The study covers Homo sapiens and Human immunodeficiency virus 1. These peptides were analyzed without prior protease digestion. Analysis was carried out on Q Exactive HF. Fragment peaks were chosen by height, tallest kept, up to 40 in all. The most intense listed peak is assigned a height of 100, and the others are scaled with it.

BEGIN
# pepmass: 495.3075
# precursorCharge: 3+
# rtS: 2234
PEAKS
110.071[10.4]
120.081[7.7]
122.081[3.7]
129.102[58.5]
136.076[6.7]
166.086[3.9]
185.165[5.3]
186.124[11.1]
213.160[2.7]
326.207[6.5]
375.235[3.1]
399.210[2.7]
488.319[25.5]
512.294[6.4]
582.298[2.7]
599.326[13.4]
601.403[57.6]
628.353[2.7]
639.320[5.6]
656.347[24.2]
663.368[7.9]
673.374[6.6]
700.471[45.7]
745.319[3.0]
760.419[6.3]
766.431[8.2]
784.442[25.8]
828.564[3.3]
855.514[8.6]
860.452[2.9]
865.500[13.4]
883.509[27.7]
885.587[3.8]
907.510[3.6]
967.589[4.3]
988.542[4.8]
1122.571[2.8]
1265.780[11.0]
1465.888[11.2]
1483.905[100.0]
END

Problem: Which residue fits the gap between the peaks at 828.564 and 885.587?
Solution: The spacing comes out at 57.023. That corresponds to glycine (G), residue mass 57.021.

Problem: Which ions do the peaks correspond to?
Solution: 185.165 = internal VI-CO; 186.124 = internal GK; 213.160 = internal VI; 375.235 = y3; 399.210 = b3; 488.319 = y4; 512.294 = b4; 582.298 = b5-NH3; 599.326 = b5; 601.403 = y5; 628.353 = a6; 639.320 = b6-NH3; 656.347 = b6; 700.471 = y6; 766.431 = b7-H2O; 784.442 = b7; 828.564 = y7; 855.514 = a8; 865.500 = b8-H2O; 883.509 = b8; 885.587 = y8; 1265.780 = b11; 1483.905 = prec

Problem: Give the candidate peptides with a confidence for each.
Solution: QRNLSGKVILRVT (99%)

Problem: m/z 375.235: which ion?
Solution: The ion at m/z 375.235 is y3, corresponding to the last 3 residues (RVT), charge 1+.

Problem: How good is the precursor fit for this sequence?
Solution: A theoretical m/z of 495.3071 puts the error at +0.8 ppm.

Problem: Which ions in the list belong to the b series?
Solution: b3, b4, b5, b6, b7, b8 and b11.